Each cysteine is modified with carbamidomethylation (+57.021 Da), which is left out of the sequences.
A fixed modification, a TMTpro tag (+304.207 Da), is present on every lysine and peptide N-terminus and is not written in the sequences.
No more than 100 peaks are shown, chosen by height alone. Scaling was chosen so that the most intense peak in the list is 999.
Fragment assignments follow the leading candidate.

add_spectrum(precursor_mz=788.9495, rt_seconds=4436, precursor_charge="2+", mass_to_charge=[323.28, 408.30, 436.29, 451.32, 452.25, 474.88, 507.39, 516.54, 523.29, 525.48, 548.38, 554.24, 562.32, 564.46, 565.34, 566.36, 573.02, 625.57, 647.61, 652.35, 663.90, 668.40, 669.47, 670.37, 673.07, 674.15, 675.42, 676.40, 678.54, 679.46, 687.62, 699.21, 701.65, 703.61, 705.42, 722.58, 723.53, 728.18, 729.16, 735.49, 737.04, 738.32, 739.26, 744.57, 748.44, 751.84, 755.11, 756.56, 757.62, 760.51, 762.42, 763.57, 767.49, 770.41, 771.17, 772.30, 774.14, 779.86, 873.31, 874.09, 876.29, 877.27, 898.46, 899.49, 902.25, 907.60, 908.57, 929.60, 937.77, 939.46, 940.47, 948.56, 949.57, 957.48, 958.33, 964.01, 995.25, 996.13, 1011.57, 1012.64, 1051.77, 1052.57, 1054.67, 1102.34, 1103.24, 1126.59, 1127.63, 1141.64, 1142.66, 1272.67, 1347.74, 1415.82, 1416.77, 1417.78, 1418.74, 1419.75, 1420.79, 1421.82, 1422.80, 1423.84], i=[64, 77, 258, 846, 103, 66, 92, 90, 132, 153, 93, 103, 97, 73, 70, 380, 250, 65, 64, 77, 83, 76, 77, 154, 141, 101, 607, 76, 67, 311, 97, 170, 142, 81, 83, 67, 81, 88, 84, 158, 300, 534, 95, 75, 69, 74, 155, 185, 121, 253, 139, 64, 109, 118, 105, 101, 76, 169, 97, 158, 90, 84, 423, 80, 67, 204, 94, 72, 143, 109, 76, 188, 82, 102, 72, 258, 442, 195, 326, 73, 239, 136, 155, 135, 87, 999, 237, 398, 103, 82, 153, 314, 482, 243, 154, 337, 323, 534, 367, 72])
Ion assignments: 451.32 is y1 +K, 566.36 is y2 +D, 679.46 is y3 +I, 907.60 is y5 +DI, 1054.67 is y6 +F, 1141.64 is y7 +S, 436.29 is b1 +M, 523.29 is b2 +S, 670.37 is b3 +F, 898.46 is b5 +DI, 1011.57 is b6 +I, 1126.59 is b7 +D, 548.38 is y2-H2O, 652.35 is b3-H2O, 408.30 is a1, 779.86 is p-H2O^2, 452.25 is y1 iso1, 899.49 is b5 iso1, 908.57 is y5 iso1, 1012.64 is b6 iso1, 1127.63 is b7 iso1, 1142.66 is y7 iso1
Putative peptide: MSFDIIDK
Assignment confidence: 98%
Also possible: none found
Calculated mass: 1575.8828 Da
Precursor mass error: +1.1 ppm
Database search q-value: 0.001
From protein: SURP and G-patch domain-containing protein 2 (SUGP2, Q8IX01)
Location: 314-321
Precursor neutral mass: 1575.884 Da
Residues the ladder does not order: D4-I5

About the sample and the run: The biological material was derived from Homo sapiens. Sample details: material: retina (macular punch inferior to fovea); mixed in multiplex: post-mortem interval 12 h and 18 h, 7 donors; fraction: high pH fraction 30% acetonitrile. Proteins were subjected to digestion with trypsin. The spectra come from Orbitrap Eclipse, and fragmentation was by CID. Fragment tolerance: 0.5 m/z.